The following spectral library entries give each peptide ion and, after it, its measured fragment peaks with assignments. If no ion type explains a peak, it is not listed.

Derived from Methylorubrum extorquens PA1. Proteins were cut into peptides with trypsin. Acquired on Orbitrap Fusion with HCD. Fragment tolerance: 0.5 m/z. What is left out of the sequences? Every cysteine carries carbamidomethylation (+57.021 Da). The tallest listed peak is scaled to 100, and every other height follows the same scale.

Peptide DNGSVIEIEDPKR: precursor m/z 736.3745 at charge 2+
175.16	32	y1
287.07	27	b3
357.27	42	b4-NH3
455.36	26	b5-H2O
473.46	50	b5
622.23	47	y11++
644.41	34	y5
697.57	22	b7-H2O
727.35	100	prec-H2O++
757.65	44	y6
886.63	27	y7
Chance of being right: 0.99

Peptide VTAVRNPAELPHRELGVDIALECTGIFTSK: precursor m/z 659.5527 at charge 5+
272.33	3	b3
482.40	5	y4
652.72	100	y6
653.57	7	y6 13C
690.45	20	b19+++
714.03	22	b20+++
913.78	4	y8
938.68	3	b9
978.43	22	b18++
1042.75	2	y9
Chance of being right: 0.99

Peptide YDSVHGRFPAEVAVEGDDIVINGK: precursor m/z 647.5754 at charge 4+
204.16	6	y2
318.17	37	y3
413.26	9	y4-H2O
431.22	35	y4
432.11	10	y4 13C
530.38	100	y5
531.42	31	y5 13C
680.19	40	b12++
715.38	84	b13++
758.53	7	y7
765.19	18	y15++ or b14++
829.85	27	b15++
930.67	9	y9
973.41	30	b18++
Chance of being right: 0.99